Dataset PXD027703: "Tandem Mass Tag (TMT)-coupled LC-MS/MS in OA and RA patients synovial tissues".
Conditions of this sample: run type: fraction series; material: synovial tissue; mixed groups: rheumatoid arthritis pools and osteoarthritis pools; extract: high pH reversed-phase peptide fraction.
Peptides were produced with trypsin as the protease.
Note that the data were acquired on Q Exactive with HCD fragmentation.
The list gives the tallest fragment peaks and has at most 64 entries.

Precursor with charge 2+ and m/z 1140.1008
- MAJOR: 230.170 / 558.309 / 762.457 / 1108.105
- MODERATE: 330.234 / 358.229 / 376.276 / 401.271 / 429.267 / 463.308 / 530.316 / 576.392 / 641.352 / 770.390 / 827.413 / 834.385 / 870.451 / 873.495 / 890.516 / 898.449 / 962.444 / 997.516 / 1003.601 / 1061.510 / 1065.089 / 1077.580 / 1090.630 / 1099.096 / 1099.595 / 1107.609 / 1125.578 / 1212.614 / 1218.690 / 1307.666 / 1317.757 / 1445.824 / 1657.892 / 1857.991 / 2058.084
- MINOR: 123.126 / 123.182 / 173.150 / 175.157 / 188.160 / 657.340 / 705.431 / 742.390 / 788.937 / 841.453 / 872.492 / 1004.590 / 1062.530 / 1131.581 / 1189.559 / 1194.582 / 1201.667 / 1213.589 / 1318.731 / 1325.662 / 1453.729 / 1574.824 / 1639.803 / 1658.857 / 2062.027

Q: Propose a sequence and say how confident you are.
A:
1. (tmt)-QAEM(ox)EGAVQSIQGELSK(tmt) | 99%

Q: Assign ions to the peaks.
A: 230.17 -> tag ion; 330.23 -> a1; 358.23 -> b1; 376.28 -> y1; 401.27 -> a2; 429.27 -> b2; 463.31 -> y2; 530.32 -> a3; 558.31 -> b3; 576.39 -> y3; 705.43 -> y4; 762.46 -> y5; 770.39 -> b5-CH4SO; 827.41 -> b6-CH4SO; 834.39 -> b5; 873.50 -> y6-NH3; 890.52 -> y6; 898.45 -> b7-CH4SO; 962.44 -> b7; 997.52 -> b8-CH4SO; 1003.60 -> y7; 1061.51 -> b8; 1090.63 -> y8; 1108.11 -> precursor-CH4SO^2+; 1125.58 -> b9-CH4SO; 1131.58 -> precursor-NH3^2+; 1201.67 -> y9-NH3; 1212.61 -> b10-CH4SO; 1218.69 -> y9; 1317.76 -> y10; 1445.82 -> y12; 1657.89 -> y14-CH4SO

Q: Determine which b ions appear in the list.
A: b1, b2, b3, b5, b7 and b8.